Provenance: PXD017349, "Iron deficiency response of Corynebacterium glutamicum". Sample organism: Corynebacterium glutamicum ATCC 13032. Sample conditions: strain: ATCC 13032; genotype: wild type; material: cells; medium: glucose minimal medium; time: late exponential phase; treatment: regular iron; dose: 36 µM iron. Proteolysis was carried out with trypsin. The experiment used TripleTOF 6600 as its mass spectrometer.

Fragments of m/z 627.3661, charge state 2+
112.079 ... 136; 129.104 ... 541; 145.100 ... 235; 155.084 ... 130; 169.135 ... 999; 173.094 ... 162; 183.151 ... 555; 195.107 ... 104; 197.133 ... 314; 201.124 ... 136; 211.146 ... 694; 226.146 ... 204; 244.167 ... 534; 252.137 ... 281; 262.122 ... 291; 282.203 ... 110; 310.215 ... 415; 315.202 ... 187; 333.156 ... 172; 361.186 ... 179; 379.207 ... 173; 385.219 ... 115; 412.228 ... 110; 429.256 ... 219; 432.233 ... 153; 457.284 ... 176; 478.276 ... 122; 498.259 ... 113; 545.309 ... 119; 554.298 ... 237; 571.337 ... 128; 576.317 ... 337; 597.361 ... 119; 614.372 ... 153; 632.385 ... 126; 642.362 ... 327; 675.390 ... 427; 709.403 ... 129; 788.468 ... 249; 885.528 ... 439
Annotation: y2+ +PK (244.17), y3+ +A (315.20), y4+ +N (429.26), y5+ +F (576.32), y6+ +V (675.39), y7+ +L (788.47), y8+ +P (885.53), b2+ +AT (173.09), y1-H2O+ (129.10), y4-NH3+ (412.23), b2-H2O+ (155.08), b3-H2O+ (252.14), a2+ (145.10), int VPL (310.22), int FNA (333.16), int PLVF (457.28), int PLVFNA (642.36)
Interpretation: ATPVPLVFNAPK
Reliability: almost certain
Other possibilities: none
PTMs: none
Share of listed intensity explained: 48%
Bonds covered: 8 of 11
Source protein: Probable dual-specificity RNA methyltransferase RlmN (rlmN, Q8NP06)
Position in protein: 2-13
Protein's organism: Corynebacterium glutamicum
Measured neutral mass: 1252.718 Da